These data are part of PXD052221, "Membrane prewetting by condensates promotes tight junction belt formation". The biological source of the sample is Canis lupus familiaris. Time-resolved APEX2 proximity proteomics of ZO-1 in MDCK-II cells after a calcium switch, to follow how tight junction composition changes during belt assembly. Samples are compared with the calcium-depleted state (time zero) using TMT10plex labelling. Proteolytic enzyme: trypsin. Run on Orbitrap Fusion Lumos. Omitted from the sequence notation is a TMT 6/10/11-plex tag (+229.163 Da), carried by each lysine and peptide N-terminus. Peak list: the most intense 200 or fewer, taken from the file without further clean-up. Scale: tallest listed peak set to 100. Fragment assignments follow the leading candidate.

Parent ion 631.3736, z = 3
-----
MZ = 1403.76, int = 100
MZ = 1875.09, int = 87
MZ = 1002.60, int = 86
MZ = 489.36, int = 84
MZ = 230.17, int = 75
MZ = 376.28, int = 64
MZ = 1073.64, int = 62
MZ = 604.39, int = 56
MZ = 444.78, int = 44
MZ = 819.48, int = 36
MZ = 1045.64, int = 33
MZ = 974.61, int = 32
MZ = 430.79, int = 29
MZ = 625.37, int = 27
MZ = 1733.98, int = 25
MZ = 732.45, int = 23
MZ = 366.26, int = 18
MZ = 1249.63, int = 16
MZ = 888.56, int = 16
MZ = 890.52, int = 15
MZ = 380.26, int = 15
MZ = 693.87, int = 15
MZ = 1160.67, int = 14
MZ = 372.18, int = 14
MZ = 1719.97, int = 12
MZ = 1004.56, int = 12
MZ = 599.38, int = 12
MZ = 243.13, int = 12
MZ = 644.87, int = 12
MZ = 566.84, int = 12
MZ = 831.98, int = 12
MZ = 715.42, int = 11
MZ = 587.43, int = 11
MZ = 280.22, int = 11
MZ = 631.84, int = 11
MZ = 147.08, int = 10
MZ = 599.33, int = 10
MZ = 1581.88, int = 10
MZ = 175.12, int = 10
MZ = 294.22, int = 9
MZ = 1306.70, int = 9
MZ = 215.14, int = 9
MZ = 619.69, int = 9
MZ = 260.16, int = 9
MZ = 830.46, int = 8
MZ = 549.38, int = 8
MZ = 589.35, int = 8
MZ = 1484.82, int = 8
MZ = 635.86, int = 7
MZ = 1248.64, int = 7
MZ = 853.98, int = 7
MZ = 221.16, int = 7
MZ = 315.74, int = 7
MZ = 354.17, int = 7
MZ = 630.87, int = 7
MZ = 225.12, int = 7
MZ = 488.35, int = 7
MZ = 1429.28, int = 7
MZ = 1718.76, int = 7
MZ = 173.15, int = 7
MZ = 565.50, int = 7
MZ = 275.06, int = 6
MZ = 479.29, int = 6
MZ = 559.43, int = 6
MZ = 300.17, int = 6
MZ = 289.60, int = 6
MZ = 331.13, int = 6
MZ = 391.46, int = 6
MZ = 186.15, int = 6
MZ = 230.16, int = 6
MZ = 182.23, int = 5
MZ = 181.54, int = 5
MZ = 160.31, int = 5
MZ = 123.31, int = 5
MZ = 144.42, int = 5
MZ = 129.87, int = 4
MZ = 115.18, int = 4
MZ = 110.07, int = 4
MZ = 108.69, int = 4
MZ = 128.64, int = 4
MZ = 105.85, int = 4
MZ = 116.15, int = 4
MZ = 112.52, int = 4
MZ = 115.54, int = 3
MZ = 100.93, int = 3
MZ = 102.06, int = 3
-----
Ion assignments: y1 376.28 | y2 489.36 | y3 604.39 | y4 732.45 | y5 819.48 | y6 890.52 | y7 1004.56 | b1 587.43 | b1^2 294.22 | b3^2 380.26 | b4 888.56 | b4^2 444.78 | b5 1002.60 | b6 1073.64 | b7 1160.67 | b8^2 644.87 | b9 1403.76 | y4-NH3 715.42 | b8-H2O^2 635.86 | b9-NH3^2 693.87 | a1 559.43 | a5 974.61 | a6 1045.64 | precursor-H2O^3 625.37 | int SQD 331.13 | immonium E 102.06 | whole tag 230.17
Suggested sequence: KATENASQDIK - 99%
Backbone bonds with an ion: 9 of 10 | Protein match: ubiquitinyl hydrolase 1 (USP43, A0A8I3MPN8) | Position in protein: 928-938 | Observed mass: 1891.099 Da | Order not fixed by the main ion series: A2-T3